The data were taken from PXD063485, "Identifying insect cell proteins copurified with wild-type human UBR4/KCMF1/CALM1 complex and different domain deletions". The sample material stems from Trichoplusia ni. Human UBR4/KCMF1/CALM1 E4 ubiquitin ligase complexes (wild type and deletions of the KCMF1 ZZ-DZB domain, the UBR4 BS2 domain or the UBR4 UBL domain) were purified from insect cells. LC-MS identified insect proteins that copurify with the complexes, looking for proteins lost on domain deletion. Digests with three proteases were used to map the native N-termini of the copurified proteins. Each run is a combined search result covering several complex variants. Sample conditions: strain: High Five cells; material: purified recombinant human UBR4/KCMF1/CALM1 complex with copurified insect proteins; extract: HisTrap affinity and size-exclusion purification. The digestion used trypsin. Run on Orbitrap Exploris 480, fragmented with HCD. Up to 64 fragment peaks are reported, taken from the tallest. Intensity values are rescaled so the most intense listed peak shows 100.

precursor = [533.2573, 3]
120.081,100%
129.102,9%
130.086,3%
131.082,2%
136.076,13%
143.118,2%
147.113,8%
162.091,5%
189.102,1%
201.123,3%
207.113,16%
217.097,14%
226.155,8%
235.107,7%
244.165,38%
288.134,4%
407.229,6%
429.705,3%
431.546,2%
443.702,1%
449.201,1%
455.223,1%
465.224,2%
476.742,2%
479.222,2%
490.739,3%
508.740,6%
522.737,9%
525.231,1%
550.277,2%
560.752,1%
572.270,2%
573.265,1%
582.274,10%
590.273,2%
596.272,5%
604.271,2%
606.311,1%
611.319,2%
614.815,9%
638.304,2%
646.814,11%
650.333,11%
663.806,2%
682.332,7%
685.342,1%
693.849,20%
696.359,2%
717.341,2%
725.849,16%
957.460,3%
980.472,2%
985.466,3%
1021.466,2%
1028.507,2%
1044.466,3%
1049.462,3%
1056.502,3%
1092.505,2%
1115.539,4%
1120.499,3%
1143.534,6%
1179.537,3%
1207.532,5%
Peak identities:
y1 +K: 147.113
y2 +P: 244.165
y3 +Y: 407.229
y5 +GF: 611.319
y11²⁺: 646.814
y11³⁺: 431.546
y12²⁺ +A: 682.332
y12³⁺: 455.223
y13²⁺ +S: 725.849
b2 +FS: 235.107
b6: 696.359
b10: 1044.466
b10²⁺: 522.737
b11²⁺ +F: 596.272
y1-H2O: 129.102
y1-NH3: 130.086
y2-H2O: 226.155
y11-CH4SO²⁺: 614.815
y11-NH3²⁺: 638.304
y12-CH4SO²⁺: 650.333
y13-CH4SO²⁺: 693.849
y13-NH3²⁺: 717.341
b2-H2O: 217.097
b3-H2O: 288.134
b10-CH4SO: 980.472
a2: 207.113
immonium F: 120.081
immonium Y: 136.076
Ranked matches:
1. FSAPRHGSM(+15.99)GFYPK | near certain, 99%
Modified residues: oxidation on M9; Chemical formula: C73H104N20O19S; Theoretical neutral mass: 1596.7507 Da; Matched intensity: 77%; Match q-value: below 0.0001; Protein: 60S ribosomal protein L3 (LOC113506956, A0A7E5WYP5); Residues: 6-19; Neutral mass: 1596.750 Da